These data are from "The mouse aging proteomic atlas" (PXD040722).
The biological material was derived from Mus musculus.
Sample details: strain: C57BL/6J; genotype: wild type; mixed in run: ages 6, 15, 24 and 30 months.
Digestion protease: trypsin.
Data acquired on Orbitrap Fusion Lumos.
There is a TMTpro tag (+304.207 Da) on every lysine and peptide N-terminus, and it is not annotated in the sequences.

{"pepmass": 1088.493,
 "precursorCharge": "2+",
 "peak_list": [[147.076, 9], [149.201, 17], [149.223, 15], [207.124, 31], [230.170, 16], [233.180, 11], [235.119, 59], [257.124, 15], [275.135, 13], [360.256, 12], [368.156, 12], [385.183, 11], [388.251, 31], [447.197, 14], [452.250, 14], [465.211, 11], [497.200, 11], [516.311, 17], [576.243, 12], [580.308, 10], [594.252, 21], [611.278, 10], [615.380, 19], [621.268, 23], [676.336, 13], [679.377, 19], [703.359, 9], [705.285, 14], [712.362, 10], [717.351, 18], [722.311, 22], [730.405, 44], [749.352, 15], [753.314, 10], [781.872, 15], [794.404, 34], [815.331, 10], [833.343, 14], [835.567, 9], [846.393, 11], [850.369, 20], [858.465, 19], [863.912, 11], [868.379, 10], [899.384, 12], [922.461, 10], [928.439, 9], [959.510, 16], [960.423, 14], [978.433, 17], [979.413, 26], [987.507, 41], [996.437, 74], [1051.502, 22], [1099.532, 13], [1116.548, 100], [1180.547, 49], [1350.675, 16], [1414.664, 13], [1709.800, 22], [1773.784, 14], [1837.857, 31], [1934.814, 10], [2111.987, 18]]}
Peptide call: M[Oxidation]QVDQEEPHTEEQQQ - 99%
Modified residues: oxidation on M1
Formula: C82[13C]7H139N23[15N]2O36S
Theoretical neutral mass: 2174.9711 Da
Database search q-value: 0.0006
Protein: Heat shock 70 kDa protein 4 (Hspa4, Q61316)
Species: Mus musculus
Precursor neutral mass: 2174.971 Da
Peptide ends: one end was not made by the enzyme
Ions assigned: y1 147.08; y2 275.14; y7 899.38; y8 996.44; b1 452.25; b2 580.31; b3 679.38; b4 794.40; b5 922.46; b6 1051.50; b7 1180.55; b9 1414.66; b12 1773.78; y2-H2O 257.12; y3-H2O 385.18; y8-H2O 978.43; y8-NH3 979.41; b2-CH4SO 516.31; b3-CH4SO 615.38; b4-CH4SO 730.41; b5-CH4SO 858.47; b6-CH4SO 987.51; b7-CH4SO 1116.55; b10-H2O 2+ 749.35; b12-CH4SO 1709.80; b13-CH4SO 1837.86; internal HTE 368.16; internal EPHT 465.21; internal HTEE 497.20; internal PHTEE 594.25; internal PHTEEQ 722.31